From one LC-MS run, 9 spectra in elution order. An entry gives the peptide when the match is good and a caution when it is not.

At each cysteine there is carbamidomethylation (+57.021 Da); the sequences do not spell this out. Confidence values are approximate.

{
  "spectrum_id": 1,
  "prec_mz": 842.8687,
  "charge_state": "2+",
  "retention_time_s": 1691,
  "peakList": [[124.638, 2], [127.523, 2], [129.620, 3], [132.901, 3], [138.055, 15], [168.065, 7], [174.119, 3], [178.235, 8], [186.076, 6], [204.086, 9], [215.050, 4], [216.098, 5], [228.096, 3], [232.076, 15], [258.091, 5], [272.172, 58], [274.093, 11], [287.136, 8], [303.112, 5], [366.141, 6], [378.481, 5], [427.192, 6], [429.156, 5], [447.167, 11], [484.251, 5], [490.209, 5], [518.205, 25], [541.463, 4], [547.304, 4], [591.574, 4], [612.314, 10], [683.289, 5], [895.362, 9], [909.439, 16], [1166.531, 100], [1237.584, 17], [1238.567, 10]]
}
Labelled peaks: 272.172 [y2], 484.251 [y4], 612.314 [y5], 909.439 [y8], 1166.531 [y10], 232.076 [b2], 447.167 [b4], 518.205 [b5], 429.156 [b4-H2O], 490.209 [a5], 216.098 [int SQ], 258.091 [int PC], 287.136 [int SQA]
Ranking:
#1 ACSQAPCPAEQPDPR as its M+1 isotope 0.99
Bonds covered: 7 of 14; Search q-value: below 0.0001; Stretches of unproven order: A1-C2, S3-Q4, P6-C7, P8-E10, P12-D13, P14-R15

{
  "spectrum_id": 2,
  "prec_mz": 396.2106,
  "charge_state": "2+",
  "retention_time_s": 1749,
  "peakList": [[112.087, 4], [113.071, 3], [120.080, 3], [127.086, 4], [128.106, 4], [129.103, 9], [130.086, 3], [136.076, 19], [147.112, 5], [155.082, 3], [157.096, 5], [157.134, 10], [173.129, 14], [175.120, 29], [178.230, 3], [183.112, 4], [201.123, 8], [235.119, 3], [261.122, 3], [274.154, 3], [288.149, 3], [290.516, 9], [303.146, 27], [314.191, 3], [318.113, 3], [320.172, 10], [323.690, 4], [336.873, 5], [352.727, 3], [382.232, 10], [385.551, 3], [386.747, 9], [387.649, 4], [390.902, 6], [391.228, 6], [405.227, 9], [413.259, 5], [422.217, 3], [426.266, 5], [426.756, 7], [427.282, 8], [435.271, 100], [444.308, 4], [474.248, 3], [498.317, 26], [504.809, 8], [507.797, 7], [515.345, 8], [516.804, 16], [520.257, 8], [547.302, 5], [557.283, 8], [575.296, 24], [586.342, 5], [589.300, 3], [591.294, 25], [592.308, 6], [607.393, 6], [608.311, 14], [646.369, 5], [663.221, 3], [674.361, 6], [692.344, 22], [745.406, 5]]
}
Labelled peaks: 175.120 [y1], 405.227 [y3], 520.257 [y4], 591.294 [y5], 692.344 [y6], 201.123 [b2], 183.112 [b2-H2O], 173.129 [a2], 112.087 [R-NH3 immonium]
Ranking:
#1 VTADMVR 0.99
Bonds covered: 5 of 6; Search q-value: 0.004; Stretches of unproven order: M5-V6

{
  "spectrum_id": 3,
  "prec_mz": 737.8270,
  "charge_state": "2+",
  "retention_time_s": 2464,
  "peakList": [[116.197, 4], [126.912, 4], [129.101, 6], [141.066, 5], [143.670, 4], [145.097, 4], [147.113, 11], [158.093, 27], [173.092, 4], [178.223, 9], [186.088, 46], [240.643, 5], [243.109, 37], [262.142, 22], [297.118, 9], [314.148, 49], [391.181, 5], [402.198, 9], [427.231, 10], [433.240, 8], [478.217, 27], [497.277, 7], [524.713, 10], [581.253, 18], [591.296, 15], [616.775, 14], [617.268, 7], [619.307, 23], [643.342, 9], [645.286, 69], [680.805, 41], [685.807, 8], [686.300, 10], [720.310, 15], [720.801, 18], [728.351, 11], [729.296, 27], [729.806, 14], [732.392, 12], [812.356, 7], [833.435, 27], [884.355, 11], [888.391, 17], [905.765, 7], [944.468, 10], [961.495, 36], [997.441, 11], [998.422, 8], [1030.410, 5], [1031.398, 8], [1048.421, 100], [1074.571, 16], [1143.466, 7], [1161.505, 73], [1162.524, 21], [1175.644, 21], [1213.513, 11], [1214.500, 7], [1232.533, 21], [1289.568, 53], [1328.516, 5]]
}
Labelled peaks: 147.113 [y1], 262.142 [y2], 391.181 [y3], 478.217 [y4], 591.296 [y5], 728.351 [y6], 888.391 [y7], 1048.421 [y8], 524.713 [y8++], 1161.505 [y9], 581.253 [y9++], 1232.533 [y10], 616.775 [y10++], 1289.568 [y11], 645.286 [y11++], 680.805 [y12++], 186.088 [b2], 243.109 [b3], 314.148 [b4], 427.231 [b5], 884.355 [b8], 997.441 [b9], 1213.513 [b11], 1328.516 [b12], 129.101 [y1-H2O], 1030.410 [y8-H2O], 1031.398 [y8-NH3], 297.118 [b4-NH3], 158.093 [a2]
Ranking:
#1 NAGAICCHLSEDK 0.99
Bonds covered: 12 of 12; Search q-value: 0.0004; Termini: one end was not made by the enzyme; Stretches of unproven order: none

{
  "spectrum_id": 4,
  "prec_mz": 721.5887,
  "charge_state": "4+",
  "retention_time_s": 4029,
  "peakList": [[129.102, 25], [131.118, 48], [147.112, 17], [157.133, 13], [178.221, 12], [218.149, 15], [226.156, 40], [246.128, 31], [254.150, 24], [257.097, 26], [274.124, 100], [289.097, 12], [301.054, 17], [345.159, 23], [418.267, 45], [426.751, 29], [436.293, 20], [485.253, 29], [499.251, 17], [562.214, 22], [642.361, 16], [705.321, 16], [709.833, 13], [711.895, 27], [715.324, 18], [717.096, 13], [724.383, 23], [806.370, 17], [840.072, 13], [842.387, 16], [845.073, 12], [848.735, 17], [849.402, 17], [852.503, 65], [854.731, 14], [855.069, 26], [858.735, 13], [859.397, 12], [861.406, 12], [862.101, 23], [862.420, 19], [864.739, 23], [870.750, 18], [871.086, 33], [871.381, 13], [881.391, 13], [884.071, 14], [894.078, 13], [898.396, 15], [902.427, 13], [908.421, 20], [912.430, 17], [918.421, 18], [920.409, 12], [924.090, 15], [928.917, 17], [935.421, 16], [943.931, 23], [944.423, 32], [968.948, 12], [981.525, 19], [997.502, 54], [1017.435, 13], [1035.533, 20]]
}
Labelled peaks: 147.112 [y1], 218.149 [y2], 418.267 [y4], 642.361 [y6], 852.503 [y8], 426.751 [y8++], 981.525 [y9], 943.931 [y17++], 870.750 [y24+++], 924.090 [y25+++], 274.124 [b2], 345.159 [b3], 562.214 [b5], 997.502 [b9], 499.251 [b9++], 129.102 [y1-H2O], 935.421 [y17-NH3++], 246.128 [a2], 717.096 [parent-H2O++++], 289.097 [int CAG], 436.293 [int PKPI], 871.086 [y24+++ iso1]
Ranking:
#1 LCAGCPKPIPVDSPDLEEPLSHSIAK and an iron(III) ion in place of three protons (+52.911 Da), position not fixed by the fragments 0.40

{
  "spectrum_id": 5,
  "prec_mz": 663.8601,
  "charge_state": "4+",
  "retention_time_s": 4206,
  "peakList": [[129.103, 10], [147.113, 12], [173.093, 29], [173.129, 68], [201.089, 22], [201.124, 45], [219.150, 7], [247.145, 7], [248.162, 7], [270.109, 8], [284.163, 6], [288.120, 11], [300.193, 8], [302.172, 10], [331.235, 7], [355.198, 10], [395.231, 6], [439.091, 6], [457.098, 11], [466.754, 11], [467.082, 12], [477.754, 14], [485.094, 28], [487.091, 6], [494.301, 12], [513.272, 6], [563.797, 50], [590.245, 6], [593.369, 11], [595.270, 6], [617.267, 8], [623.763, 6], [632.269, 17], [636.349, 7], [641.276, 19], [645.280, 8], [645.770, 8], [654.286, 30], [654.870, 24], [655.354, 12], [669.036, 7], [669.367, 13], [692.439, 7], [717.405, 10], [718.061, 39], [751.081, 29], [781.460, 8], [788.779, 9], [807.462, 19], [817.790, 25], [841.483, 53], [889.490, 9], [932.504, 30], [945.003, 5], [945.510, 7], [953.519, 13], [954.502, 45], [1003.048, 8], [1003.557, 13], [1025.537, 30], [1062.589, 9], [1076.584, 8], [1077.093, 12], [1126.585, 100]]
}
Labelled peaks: 932.504 [y8], 466.754 [y8++], 717.405 [y12++], 781.460 [y13++], 889.490 [y15++], 953.519 [y16++], 1003.048 [y17++], 669.036 [y17+++], 1076.584 [y18++], 718.061 [y18+++], 751.081 [y19+++], 788.779 [y20+++], 817.790 [y21+++], 201.089 [b2], 288.120 [b3], 945.003 [y16-NH3++], 270.109 [b3-H2O], 173.093 [a2], 300.193 [int SLV], 669.367 [y17+++ iso1], 945.510 [y16-NH3++ iso1], 1003.557 [y17++ iso1], 1077.093 [y18++ iso1]
Ranking:
#1 AESLVFVQTDKPIYKPGQTVQFR as its M+1 isotope 0.80
#2 AESLVFVQ[Deamidated]TDKPIYKPGQTVQFR 0.05

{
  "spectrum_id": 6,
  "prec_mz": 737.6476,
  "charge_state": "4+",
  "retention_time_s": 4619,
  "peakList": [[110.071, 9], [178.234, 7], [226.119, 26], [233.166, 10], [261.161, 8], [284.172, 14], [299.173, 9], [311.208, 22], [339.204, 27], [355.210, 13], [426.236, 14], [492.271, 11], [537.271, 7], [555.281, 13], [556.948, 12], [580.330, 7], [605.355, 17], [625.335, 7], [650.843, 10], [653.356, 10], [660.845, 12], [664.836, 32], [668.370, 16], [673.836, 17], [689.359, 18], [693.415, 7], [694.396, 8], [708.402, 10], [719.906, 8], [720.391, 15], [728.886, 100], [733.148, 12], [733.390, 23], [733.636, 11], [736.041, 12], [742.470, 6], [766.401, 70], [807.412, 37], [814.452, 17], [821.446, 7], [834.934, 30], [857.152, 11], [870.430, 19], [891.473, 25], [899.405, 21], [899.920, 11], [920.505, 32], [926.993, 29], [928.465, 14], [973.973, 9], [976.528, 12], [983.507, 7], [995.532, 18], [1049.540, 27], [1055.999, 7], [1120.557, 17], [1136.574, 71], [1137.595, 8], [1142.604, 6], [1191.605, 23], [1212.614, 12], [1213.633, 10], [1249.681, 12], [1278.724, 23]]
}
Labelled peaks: 742.470 [y7], 653.356 [y11++], 766.401 [y13++], 834.934 [y14++], 556.948 [y14+++], 891.473 [y15++], 926.993 [y16++], 976.528 [y17++], 580.330 [b4], 693.415 [b5], 995.532 [b8], 1278.724 [b11], 708.402 [b12++], 821.446 [b14++], 733.148 [parent-NH3++++], 299.173 [int QVA], 110.071 [H immonium]
Ranking:
#1 RYFLLSSQVALHPEYREDLAALQAR as its M+1 isotope 0.90
Bonds covered: 9 of 24; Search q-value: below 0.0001; Stretches of unproven order: R1-L4, S6-Q8, P13-E14, Y15-D18, L19-R25

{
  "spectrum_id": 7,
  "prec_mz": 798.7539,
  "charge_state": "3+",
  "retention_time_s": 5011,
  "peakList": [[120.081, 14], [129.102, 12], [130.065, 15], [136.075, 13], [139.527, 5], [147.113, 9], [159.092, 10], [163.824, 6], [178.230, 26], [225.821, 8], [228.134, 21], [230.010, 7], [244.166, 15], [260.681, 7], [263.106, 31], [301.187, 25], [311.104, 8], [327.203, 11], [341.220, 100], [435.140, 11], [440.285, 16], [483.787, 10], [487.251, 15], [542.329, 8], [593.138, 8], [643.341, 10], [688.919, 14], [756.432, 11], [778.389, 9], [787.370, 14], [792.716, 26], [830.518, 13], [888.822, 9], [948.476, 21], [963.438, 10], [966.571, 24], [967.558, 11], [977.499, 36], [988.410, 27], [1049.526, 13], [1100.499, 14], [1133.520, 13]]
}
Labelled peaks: 147.113 [y1], 301.187 [y3], 487.251 [y5], 643.341 [y7], 756.432 [y8], 966.571 [y10], 483.787 [y10++], 977.499 [y19++], 228.134 [b2], 341.220 [b3], 440.285 [b4], 129.102 [y1-H2O], 327.203 [int NLV]
Ranking:
#1 LNLVPGESITCQDPILGVGEPGK as its M+1 isotope 0.90
Bonds covered: 9 of 22; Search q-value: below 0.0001; Stretches of unproven order: L1-N2, P5-D13, P14-I15, G17-V18, G19-E20, P21-G22

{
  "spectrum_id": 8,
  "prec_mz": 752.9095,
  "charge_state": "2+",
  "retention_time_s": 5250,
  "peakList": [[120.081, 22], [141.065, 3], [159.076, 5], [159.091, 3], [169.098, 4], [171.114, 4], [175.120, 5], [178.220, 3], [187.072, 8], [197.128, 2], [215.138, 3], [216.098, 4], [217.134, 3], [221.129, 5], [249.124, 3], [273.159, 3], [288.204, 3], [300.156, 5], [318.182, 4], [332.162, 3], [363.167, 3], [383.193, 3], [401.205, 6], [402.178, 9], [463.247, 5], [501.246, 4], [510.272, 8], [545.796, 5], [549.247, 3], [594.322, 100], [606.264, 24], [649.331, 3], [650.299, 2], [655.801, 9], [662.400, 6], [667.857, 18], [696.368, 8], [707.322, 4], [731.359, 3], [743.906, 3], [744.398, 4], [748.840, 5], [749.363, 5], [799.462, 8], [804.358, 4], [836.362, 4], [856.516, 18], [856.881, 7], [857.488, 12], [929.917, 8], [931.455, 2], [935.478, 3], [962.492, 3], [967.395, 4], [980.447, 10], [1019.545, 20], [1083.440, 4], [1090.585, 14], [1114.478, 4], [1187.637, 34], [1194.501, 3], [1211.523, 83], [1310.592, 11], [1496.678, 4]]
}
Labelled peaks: 175.120 [y1], 288.204 [y2], 662.400 [y5], 799.462 [y6], 1019.545 [y8], 510.272 [y8++], 1090.585 [y9], 545.796 [y9++], 1187.637 [y10], 594.322 [y10++], 667.857 [y11++], 696.368 [y12++], 171.114 [b2], 318.182 [b3], 649.331 [b6], 743.906 [parent-H2O++], 744.398 [parent-NH3++], 169.098 [int PA], 332.162 [int PAY], 120.081 [F immonium]
Ranking:
#1 IGFPAYGHNFILR 0.99
Bonds covered: 10 of 12; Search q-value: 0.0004; Termini: one end was not made by the enzyme; Stretches of unproven order: N9-I11

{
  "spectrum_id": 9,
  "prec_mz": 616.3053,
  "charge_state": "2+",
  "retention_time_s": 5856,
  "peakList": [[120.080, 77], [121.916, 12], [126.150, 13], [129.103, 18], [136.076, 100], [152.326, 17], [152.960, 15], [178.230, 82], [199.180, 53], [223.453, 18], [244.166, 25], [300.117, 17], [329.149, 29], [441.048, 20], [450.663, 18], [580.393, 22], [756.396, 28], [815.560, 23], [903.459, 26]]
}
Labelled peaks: 329.149 [b3], 756.396 [b8], 903.459 [b9], 120.080 [F immonium], 136.076 [Y immonium]
Ranking:
#1 QEAGLGSLFYF 0.35

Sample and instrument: Proteins were digested with trypsin. Acquired on Orbitrap Fusion Lumos with HCD.